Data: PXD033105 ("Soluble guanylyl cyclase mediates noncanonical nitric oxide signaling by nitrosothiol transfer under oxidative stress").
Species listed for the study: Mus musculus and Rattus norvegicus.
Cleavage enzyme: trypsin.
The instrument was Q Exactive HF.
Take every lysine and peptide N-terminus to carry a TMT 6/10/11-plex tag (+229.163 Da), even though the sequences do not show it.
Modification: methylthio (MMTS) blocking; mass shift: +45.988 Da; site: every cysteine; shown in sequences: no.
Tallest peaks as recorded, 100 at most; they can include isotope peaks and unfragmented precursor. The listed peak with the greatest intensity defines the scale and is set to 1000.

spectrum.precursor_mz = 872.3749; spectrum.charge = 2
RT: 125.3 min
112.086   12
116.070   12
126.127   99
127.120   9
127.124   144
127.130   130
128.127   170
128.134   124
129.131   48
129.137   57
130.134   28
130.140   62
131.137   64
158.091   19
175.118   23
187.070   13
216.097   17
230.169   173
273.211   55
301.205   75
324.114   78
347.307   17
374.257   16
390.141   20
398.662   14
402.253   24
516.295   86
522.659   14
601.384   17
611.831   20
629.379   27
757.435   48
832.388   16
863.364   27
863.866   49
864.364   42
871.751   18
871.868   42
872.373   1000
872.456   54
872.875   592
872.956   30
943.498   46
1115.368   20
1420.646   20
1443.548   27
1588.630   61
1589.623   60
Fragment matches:
175.118 → y1+ +R
324.114 → y2+ +C
1115.368 → y9+
1443.548 → y12+ +TNL
301.205 → b1+ +A
402.253 → b2+ +T
516.295 → b3+ +N
629.379 → b4+ +L
757.435 → b5+ +Q
943.498 → b7+ +GE
1420.646 → b11+
158.091 → y1-NH3+
273.211 → a1+
374.257 → a2+
601.384 → a4+
863.364 → precursor-H2O++
863.866 → precursor-NH3++
872.373 → precursor++
187.070 → internal GE
216.097 → internal TN
112.086 → R-NH3 immonium
230.169 → whole tag
126.127 → tag reporter
127.120 → tag reporter
127.124 → tag reporter
127.130 → tag reporter
128.127 → tag reporter
128.134 → tag reporter
129.131 → tag reporter
129.137 → tag reporter
130.134 → tag reporter
130.140 → tag reporter
131.137 → tag reporter
864.364 → precursor-NH3++ isotope
872.875 → precursor++ isotope
Peptide: ATNLQGEAQCECR, probability 99%
PTMs: only the fixed ones
Chemical formula: C64[13C]4H115N20[15N]O24S4
Calculated monoisotopic mass: 1742.7411 Da
Precursor neutral mass: 1742.735 Da
Order not shown by the fragments: G6-E7, A8-E11